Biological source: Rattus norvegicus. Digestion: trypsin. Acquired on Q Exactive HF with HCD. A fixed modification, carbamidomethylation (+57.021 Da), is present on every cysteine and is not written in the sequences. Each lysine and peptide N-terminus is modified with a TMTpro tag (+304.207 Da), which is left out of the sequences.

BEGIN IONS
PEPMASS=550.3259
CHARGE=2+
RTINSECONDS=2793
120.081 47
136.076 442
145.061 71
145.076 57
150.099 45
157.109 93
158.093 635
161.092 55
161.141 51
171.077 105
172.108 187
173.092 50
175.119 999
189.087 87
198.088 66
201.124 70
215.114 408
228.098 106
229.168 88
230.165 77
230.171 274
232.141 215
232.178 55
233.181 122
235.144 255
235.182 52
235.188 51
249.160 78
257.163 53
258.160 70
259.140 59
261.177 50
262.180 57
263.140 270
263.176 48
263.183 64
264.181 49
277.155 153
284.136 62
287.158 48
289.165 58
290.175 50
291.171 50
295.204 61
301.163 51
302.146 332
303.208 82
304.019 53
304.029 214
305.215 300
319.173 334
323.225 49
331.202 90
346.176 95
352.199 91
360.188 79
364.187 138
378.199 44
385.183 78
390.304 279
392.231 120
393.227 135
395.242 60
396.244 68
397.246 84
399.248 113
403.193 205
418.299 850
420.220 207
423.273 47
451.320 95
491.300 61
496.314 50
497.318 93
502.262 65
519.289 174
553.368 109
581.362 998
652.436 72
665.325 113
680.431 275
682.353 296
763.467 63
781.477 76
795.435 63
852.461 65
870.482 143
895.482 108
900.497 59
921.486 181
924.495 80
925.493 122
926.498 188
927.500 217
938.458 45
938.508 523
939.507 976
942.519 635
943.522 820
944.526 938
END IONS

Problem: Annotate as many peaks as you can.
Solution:
175.119 y1
232.141 y2
319.173 y3
420.220 y4
519.289 y5
682.353 y6
418.299 b1
581.362 b2
680.431 b3
781.477 b4
157.109 y1-H2O
158.093 y1-NH3
215.114 y2-NH3
301.163 y3-H2O
302.146 y3-NH3
403.193 y4-NH3
502.262 y5-NH3
665.325 y6-NH3
763.467 b4-H2O
390.304 a1
553.368 a2
652.436 a3
145.061 internal-SG
161.092 internal-TS-CO
171.077 internal-TS-H2O
189.087 internal-TS
201.124 internal-VT
235.144 internal-YV-CO
263.140 internal-YV
346.176 internal-YVT-H2O
364.187 internal-YVT
136.076 imm(Y)
305.215 cleaved tag

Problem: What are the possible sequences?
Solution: LYVTSGR, 0.99

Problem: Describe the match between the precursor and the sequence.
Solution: The error is +1.3 ppm relative to the theoretical m/z of 550.3252.

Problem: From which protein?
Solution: Hemopexin (Hpx, P20059), residues 370 to 376.

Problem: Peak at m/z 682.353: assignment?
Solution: m/z 682.353 = y6; the last 6 residues (YVTSGR), charge 1+.